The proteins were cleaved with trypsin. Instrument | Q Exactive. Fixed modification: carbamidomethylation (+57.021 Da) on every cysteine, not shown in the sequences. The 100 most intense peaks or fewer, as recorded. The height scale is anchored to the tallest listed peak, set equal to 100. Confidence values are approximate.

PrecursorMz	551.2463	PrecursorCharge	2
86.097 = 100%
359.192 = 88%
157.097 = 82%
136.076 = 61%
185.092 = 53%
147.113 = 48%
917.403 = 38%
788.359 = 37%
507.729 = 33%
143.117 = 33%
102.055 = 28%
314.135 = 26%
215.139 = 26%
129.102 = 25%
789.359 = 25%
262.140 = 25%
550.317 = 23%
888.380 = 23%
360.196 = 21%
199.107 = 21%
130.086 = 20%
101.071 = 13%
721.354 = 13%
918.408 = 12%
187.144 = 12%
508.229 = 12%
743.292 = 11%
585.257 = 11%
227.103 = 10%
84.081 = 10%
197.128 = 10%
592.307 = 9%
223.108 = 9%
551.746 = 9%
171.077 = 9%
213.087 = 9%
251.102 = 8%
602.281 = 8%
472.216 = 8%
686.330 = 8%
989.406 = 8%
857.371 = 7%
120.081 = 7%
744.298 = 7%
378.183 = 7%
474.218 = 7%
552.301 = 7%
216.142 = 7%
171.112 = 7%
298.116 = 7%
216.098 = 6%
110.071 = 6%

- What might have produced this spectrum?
  SPEWQDPDK (prob. 0.99)

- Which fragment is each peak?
  359.192 [y3], 157.097 [a2], 185.092 [b2], 147.113 [y1], 917.403 [y7], 788.359 [y6], 507.729 [y8++], 102.055 [E immonium], 314.135 [b3], 129.102 [y1-H2O], 789.359 [y6 isotope], 262.140 [y2], 360.196 [y3 isotope], 199.107 [internal PE-CO], 130.086 [y1-NH3], 101.071 [Q immonium], 918.408 [y7 isotope], 508.229 [y8++ isotope], 743.292 [b6], 585.257 [y5-NH3], 227.103 [internal PE], 84.081 [K-NH3 immonium], 213.087 [internal DP], 602.281 [y5], 744.298 [b6 isotope], 474.218 [y4]

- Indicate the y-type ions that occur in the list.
  y1, y2, y3, y4, y5, y6, y7 and y8.

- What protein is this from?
  Uncharacterized protein (THAPSDRAFT_20810, B8BQT4, Thalassiosira pseudonana), residues 34 to 42 (not unique: other genes encoding it, 1).